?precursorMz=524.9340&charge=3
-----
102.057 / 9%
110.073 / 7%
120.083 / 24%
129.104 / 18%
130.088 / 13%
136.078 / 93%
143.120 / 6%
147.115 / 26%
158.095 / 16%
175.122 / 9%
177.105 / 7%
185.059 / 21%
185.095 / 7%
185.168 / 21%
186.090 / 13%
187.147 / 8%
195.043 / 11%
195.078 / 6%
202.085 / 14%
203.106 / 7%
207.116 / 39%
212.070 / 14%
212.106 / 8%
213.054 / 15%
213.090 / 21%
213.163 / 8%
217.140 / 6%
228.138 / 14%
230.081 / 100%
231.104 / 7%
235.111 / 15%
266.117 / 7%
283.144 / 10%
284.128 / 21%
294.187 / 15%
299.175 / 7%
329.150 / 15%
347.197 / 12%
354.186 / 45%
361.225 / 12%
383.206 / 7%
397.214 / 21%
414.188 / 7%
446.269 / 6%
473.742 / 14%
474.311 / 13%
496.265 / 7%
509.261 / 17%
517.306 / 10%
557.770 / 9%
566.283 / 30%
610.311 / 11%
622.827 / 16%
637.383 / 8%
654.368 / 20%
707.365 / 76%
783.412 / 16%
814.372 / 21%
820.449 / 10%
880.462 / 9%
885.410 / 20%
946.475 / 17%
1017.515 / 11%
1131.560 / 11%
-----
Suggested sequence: DNVINAYEHAVAEK
Certainty: almost certain
Alternatives: none
Modifications: none
Theoretical neutral mass: 1571.7580 Da
Precursor error: +14.1 ppm
Explained intensity: 59%
Source protein: S-adenosylmethionine:tRNA ribosyltransferase-isomerase (queA, A0A1D2KIQ1)
Location: 316-329
Organism: Brochothrix thermosphacta
Observed mass: 1571.780 Da
Order not fixed by the main ion series: D1-N2, A12-E13
Interpreted peaks: b(2) (230.081); imm. Y (136.078); internal AY-CO (207.116); y(10)++ (566.283); y(1) (147.115); internal VI-CO (185.168); y(6) (654.368); y(1)-H2O (129.104); y(9)++ (509.261); y(8) (946.475); y(11)++ (622.827); internal NA-CO (158.095); y(7) (783.412); b(2)-NH3 (213.054); b(3) (329.150); internal AY (235.111); a(2) (202.085); y(8)++ (473.742); internal IN (228.138); b(2)-H2O (212.070); y(1)-NH3 (130.088); internal NA (186.090); y(3) (347.197); y(9) (1017.515); y(10) (1131.560); y(5) (517.306); y(10)-NH3++ (557.770); imm. E (102.057); internal VI (213.163); y(7)-H2O++ (383.206); imm. H (110.073); internal INA (299.175); y(4) (446.269)
Probable second peptide in the scan: ETLPNAMFK (2+), giving y(2) (294.187); y(4) (496.265); y(5) (610.311); y(6) (707.365); y(7) (820.449)

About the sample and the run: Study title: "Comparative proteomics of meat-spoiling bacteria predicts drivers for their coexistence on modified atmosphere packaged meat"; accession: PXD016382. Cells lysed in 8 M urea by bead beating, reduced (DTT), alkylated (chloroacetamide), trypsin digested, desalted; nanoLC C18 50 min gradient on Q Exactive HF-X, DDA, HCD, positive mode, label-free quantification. Digestion enzyme: trypsin. Acquired on Q Exactive HF-X with HCD.